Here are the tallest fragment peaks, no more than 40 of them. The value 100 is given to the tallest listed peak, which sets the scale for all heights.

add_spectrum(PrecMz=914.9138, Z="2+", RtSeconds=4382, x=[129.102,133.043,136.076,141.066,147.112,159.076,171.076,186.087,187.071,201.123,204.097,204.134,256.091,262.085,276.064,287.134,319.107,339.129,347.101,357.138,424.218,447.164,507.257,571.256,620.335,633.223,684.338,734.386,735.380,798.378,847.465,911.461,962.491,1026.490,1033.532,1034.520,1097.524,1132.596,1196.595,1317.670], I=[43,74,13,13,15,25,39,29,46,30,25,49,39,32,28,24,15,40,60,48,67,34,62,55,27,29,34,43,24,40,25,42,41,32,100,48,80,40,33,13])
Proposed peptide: ADC[+57.0215]TGQVADINLM[+15.9949]GYGK
Probability: 0.99
Next best: none close
Elemental formula: C75H121N21O28S2
Explained intensity: 85%
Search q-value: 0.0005
Neutral mass: 1827.813 Da
Order taken from the database: A1-D2, T4-Q6, G14-Y15
Annotation: y1-H2O+ = 129.102, Imm-C(cam) = 133.043, Imm-Y = 136.076, y1+ = 147.112, a2+ = 159.076, internal-GQ = 186.087, b2+ = 187.071, y2+ = 204.134, internal-C[+57.0215]T = 262.085, internal-DC[+57.0215] = 276.064, internal-TGQ = 287.134, a3+ = 319.107, b3+ = 347.101, y4+ = 424.218, internal-C[+57.0215]TGQ = 447.164, y5-CH4SO+ = 507.257, y5+ = 571.256, y6-CH4SO+ = 620.335, b6+ = 633.223, y6+ = 684.338, y7-CH4SO+ = 734.386, y7-CH4SO+ M+1 = 735.380, y7+ = 798.378, y8-CH4SO+ = 847.465, y8+ = 911.461, y9-CH4SO+ = 962.491, y9+ = 1026.490, y10-CH4SO+ = 1033.532, y10-CH4SO+ M+1 = 1034.520, y10+ = 1097.524, y11-CH4SO+ = 1132.596, y11+ = 1196.595, y13-CH4SO+ = 1317.670

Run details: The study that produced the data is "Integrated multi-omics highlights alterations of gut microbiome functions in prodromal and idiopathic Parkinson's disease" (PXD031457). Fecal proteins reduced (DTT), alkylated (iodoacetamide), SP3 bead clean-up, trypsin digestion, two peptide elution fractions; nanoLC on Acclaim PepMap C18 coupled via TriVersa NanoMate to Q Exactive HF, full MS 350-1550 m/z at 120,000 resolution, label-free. Experimental condition: organism: human gut metagenome; material: feces. The peptides result from digestion with trypsin. The mass spectrometer was Q Exactive HF.